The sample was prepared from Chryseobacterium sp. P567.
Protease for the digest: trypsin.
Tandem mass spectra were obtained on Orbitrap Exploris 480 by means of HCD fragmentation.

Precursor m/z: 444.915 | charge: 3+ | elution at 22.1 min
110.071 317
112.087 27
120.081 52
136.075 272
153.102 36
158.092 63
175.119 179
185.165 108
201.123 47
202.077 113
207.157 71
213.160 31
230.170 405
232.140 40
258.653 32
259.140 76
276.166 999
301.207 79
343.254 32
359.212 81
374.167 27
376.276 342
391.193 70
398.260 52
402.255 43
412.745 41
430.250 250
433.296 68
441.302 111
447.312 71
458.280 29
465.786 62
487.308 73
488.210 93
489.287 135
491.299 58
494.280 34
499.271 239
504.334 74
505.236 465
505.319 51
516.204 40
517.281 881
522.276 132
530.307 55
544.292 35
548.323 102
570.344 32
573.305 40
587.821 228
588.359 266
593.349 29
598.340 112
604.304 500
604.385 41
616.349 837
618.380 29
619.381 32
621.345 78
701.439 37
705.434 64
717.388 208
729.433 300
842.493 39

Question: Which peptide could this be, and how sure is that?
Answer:
#1 [TMT6plex]-AESVLVNDTR	99%

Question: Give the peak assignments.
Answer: y1 (175.12), y2 (276.17), y3 (391.19), y4 (505.24), y5 (604.30), y6 (717.39), b1 (301.21), b2 (430.25), b3 (517.28), b4 (616.35), b5 (729.43), y1-NH3 (158.09), y2-NH3 (259.14), y3-NH3 (374.17), y4-NH3 (488.21), b3-H2O (499.27), b4-H2O (598.34), a2 (402.26), a3 (489.29), a4 (588.36), a5 (701.44), int(VL-CO) (185.17), int(VL) (213.16), imm(R-NH3) (112.09), tag ion (230.17)

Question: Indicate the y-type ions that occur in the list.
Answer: y1, y2, y3, y4, y5 and y6.

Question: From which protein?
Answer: Hotdog fold thioesterase (EU348_20065, A0A411DSL5, Chryseobacterium indologenes), residues 94 to 103.

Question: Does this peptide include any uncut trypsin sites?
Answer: None present.